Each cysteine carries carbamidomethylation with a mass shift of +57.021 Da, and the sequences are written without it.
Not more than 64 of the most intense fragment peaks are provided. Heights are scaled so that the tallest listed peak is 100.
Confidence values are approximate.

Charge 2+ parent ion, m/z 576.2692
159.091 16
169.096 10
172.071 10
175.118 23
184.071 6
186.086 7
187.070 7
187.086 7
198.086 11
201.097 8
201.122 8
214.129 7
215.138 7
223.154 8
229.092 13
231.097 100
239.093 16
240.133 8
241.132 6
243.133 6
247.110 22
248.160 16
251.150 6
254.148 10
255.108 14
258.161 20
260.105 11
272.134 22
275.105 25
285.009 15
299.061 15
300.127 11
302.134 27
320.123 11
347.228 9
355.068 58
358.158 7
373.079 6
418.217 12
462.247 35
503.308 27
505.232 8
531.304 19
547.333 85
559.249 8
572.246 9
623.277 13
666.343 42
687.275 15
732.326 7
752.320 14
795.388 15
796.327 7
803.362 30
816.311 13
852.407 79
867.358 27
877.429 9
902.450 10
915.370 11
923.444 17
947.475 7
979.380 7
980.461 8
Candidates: {"GGGGAGEGFDVTK": "99%"}
Modifications: none
Molecular formula: C48H74N14O19
Calculated monoisotopic mass: 1150.5255 Da
Error: -1.4 ppm
Bonds covered: 7 of 12
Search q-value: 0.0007
Observed mass: 1150.524 Da
Peaks accounted for: y8 (852.41); y6 (666.34); a5 (272.13); y9 (923.44); y2 (248.16); y7 (795.39); b4 (229.09); internal GFD (320.12); b5 (300.13); b3 (172.07); y3 (347.23); y10 (980.46); a4 (201.10); internal GGA (186.09)

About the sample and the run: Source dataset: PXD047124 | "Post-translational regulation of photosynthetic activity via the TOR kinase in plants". The origin of the sample is Nicotiana benthamiana. Sample conditions: material: leaf; treatment: AZD-8055 (TOR inhibitor); dose: 10 µM. Digestion was done with trypsin. For these measurements the instrument was Q Exactive and fragmentation was done by HCD.